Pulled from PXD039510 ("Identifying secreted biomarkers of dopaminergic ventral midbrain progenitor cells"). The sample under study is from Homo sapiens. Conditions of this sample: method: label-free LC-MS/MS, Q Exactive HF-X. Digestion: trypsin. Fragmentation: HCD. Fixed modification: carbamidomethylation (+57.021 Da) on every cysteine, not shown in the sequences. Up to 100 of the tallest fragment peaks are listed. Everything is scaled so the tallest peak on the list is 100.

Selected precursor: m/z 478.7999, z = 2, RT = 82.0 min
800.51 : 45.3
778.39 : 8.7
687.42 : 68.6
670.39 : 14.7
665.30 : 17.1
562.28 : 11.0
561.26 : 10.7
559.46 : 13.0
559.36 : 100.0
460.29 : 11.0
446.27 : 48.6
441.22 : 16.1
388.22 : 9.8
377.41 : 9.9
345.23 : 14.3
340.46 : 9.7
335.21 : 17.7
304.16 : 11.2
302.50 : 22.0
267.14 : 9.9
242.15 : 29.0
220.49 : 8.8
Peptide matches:
1. GVLQITGLR [high, 99%]
Mods: none | Elemental formula: C42H77N13O12 | Calculated mass: 955.5815 Da | Mass error: +3.9 ppm | Intensity explained: 67% | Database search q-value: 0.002 | Protein's organism: Homo sapiens
Fragment annotation: y3 (345.23), y4 (446.27), y5 (559.36), y6 (687.42), y7 (800.51), y6-NH3 (670.39), y6-H2O(2+) (335.21), int LQ (242.15)